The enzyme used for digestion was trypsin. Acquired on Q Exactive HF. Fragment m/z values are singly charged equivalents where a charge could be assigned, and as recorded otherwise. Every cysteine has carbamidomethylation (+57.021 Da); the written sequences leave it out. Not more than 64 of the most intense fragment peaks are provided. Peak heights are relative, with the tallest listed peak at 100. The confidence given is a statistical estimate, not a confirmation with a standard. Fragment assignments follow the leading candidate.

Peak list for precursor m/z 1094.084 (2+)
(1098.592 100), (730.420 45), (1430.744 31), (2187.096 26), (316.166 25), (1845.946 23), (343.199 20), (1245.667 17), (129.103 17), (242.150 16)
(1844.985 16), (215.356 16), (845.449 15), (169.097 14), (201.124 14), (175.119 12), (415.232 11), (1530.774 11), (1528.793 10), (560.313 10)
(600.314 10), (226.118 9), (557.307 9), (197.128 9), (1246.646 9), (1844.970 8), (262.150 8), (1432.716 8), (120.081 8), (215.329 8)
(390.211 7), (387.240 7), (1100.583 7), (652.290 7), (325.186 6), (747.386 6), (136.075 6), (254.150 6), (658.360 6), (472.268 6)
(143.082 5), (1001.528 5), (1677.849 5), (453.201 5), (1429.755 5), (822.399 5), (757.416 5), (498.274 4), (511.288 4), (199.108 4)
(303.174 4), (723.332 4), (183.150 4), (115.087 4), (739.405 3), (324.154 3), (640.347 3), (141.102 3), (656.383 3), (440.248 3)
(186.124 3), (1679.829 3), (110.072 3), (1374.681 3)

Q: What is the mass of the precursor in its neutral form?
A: 2186.153 Da, obtained as 2 × (m/z − 1.00728).

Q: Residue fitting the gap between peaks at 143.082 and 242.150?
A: Here the gap is 99.068, a match for valine (V) with its residue mass of 99.068.

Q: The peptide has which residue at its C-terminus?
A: Arginine, symbol R.

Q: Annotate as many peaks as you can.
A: 115.087: a2; 120.081: F immonium; 141.102: int PA-CO; 143.082: b2; 169.097: int PA; 175.119: y1; 199.108: int TP; 201.124: int VT; 242.150: b3; 254.150: int PGV; 303.174: y3; 316.166: int PAF; 325.186: b4-H2O; 343.199: b4; 390.211: y4; 415.232: int PAFV; 440.248: b5; 511.288: b6; 560.313: y6; 600.314: int PAFVGQ; 640.347: b7-H2O; 656.383: y7-NH3; 658.360: b7; 730.420: y8; 739.405: b8-H2O; 757.416: b8; 845.449: y9; 1001.528: y11; 1098.592: y12; 1245.667: y13; 1430.744: y15; 1844.970: y19

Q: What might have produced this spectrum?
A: AAVTPAFVGQFPGVN[Deamidated]GLGISGAR
Reliability: 0.99
Runners-up: none close

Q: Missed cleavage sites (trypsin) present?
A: No missed sites.

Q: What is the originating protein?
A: Germin-like protein (BRADI_3g37680v3, A0A2K2D1T6), residues 123 to 145 (other genes whose proteins hold it: 1).

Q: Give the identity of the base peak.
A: The annotation at m/z 1098.592 is y12, which stands for the last 12 residues (PGVNGLGISGAR), charge 1+.